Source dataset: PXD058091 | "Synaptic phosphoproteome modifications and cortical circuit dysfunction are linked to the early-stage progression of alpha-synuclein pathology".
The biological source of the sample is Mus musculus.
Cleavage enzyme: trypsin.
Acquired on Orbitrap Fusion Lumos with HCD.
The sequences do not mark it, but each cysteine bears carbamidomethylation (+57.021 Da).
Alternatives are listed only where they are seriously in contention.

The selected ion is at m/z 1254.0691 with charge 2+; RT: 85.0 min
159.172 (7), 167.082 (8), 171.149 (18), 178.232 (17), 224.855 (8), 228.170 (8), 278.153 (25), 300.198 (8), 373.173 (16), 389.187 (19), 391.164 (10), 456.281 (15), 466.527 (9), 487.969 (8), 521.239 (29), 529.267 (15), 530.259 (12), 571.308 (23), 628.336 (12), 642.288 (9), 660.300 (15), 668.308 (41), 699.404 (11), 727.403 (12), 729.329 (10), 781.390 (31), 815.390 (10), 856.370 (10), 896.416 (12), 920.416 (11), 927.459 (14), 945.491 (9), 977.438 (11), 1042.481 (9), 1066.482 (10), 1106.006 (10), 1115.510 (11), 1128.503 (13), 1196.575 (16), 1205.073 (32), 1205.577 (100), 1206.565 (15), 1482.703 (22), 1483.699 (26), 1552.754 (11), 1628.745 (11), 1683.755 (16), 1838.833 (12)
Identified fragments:
| m/z | ion |
|---|---|
| 668.308 | y5 |
| 1205.073 | p-H3PO4(2+) |
| 781.390 | y6 |
| 521.239 | y4 |
| 1483.699 | y12 M+1 |
| 278.153 | y2 |
| 571.308 | b5 |
| 1482.703 | y12 |
| 389.187 | y3-H2O |
| 171.149 | a2 |
| 373.173 | int. KED |
| 456.281 | b4 |
| 927.459 | b9-H3PO4 |
| 1128.503 | y9 |
| 628.336 | b6 |
| 1838.833 | y16-H3PO4 |
| 896.416 | y7 |
| 727.403 | b7 |
| 699.404 | a7 |
| 920.416 | b16(2+) |
| 977.438 | y17-H3PO4(2+) |
| 391.164 | int. FNE |
| 1106.006 | y19-H3PO4(2+) |
| 228.170 | int. VK |
Leading candidate: VVKEDGVMS[Phospho]PEKTMDIFNEMK
Probability correct: 99%
Formula: C104H172N25O38PS3
Calculated monoisotopic mass: 2506.1195 Da
Share of listed intensity explained: 55%
Observed mass: 2506.124 Da
Stretches of unproven order: V1-E4, M8-S9, P10-K12, T13-M14, N18-E19, M20-K21